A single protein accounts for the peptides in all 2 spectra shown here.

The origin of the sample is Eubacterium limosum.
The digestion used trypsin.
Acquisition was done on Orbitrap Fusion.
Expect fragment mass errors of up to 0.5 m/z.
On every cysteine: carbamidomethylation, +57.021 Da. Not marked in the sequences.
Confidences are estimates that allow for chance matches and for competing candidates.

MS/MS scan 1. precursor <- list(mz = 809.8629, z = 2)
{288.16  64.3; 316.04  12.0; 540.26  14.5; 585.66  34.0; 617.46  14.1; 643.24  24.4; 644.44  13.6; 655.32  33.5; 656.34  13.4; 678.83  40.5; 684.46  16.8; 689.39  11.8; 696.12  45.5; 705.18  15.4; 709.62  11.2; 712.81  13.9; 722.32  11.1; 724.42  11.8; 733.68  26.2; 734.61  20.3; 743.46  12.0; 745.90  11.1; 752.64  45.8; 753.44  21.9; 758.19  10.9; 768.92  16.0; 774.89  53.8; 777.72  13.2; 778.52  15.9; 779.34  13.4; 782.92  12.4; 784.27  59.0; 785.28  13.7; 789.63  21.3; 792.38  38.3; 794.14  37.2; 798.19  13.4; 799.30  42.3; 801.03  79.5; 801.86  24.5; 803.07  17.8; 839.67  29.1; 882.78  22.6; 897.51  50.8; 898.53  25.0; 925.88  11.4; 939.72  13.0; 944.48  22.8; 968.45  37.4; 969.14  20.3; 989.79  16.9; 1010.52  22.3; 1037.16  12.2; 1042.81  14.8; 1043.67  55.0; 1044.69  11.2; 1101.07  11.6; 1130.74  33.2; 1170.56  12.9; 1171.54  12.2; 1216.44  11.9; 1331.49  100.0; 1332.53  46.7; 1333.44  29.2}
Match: DFADCLIEDHDIR, confident
Ion assignments: y2 = 288.16 | y4 = 540.26 | y5 = 655.32 | y6 = 784.27 | y7 = 897.51 | y8 = 1010.52 | y9 = 1170.56 | y9(2+) = 585.66 | y10(2+) = 643.24 | y11(2+) = 678.83 | y12(2+) = 752.64 | b6 = 722.32 | b10 = 1216.44 | b11 = 1331.49 | b3-H2O = 316.04 | precursor-H2O(2+) = 801.03 | y5 isotope = 656.34 | y6 isotope = 785.28 | y7 isotope = 898.53 | b11 isotope = 1332.53

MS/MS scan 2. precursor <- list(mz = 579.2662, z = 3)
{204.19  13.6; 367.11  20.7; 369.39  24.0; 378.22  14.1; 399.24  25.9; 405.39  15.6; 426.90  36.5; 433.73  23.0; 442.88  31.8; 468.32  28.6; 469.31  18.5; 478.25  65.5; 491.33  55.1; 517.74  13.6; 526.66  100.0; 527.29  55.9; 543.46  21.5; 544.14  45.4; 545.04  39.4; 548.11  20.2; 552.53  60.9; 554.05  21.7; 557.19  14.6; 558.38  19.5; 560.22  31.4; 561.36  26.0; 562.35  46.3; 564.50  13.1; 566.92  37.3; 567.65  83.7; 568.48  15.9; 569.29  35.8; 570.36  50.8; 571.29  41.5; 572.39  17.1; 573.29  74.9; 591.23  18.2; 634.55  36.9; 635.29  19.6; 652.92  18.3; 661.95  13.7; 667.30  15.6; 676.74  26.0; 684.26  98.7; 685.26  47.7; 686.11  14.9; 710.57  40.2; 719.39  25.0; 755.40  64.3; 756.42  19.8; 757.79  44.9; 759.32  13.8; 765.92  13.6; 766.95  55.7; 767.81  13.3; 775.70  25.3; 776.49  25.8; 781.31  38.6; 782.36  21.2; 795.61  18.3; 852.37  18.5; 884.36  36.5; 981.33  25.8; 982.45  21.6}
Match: ANIDYGFAEADTTYGK, confident
Ion assignments: y2 = 204.19 | y3 = 367.11 | y4 = 468.32 | y5 = 569.29 | y6 = 684.26 | y7 = 755.40 | y7(2+) = 378.22 | y8 = 884.36 | y8(2+) = 442.88 | y9(2+) = 478.25 | y12(2+) = 661.95 | y13(2+) = 719.39 | y14(2+) = 775.70 | b7 = 781.31 | b8 = 852.37 | b8(2+) = 426.90 | b9 = 981.33 | b9(2+) = 491.33 | b10(2+) = 526.66 | b14(2+) = 766.95 | b15(2+) = 795.61 | y6-NH3 = 667.30 | y8-H2O(2+) = 433.73 | y12-H2O(2+) = 652.92 | b5-NH3 = 560.22 | b10-H2O(2+) = 517.74 | b14-H2O(2+) = 757.79 | precursor-H2O(3+) = 573.29 | y7 isotope = 756.42 | b7 isotope = 782.36

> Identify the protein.
Small ribosomal subunit protein uS3 (rpsC, A0A0U3E0D1).

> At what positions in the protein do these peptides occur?
DFADCLIEDHDIR (28-40), ANIDYGFAEADTTYGK (180-195).

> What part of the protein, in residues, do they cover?
They account for 29 of the protein's 240 residues (12%).